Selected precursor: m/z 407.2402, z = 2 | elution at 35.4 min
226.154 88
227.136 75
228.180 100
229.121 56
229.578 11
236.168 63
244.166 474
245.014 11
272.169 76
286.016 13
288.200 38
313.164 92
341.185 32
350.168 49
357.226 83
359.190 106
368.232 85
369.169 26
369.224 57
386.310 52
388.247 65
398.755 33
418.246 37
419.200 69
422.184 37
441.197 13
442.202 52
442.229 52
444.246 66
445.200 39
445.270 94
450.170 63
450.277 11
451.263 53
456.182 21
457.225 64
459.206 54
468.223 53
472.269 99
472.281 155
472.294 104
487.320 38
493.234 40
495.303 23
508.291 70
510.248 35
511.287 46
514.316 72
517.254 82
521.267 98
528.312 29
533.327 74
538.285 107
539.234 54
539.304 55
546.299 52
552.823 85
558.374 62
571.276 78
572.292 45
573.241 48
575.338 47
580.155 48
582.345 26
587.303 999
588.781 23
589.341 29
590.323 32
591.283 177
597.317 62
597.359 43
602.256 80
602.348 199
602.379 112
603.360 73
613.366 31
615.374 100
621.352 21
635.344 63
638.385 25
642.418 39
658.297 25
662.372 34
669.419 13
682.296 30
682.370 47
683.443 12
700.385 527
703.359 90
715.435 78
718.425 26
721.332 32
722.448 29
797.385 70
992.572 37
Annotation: y2 +PK = 244.166 | y3 +D = 359.190 | y4 +I = 472.281 | y5 +D = 587.303 | y6 +L = 700.385 | y2-H2O = 226.154 | y2-NH3 = 227.136 | y3-H2O = 341.185 | y6-H2O = 682.370 | DIDP internal = 441.197
Candidate: LLDIDPK (very high)
Molecular formula: C37H64N8O12
Calculated monoisotopic mass: 812.4644 Da
Error: +1.8 ppm
Intensity explained: 35%
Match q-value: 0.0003
Neutral mass: 812.466 Da

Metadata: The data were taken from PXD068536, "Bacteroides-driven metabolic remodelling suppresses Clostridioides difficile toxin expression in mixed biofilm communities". Sample organism: Phocaeicola dorei CL02T00C15. Proteins were proteolysed with trypsin. Measurements were performed with timsTOF Pro as the instrument.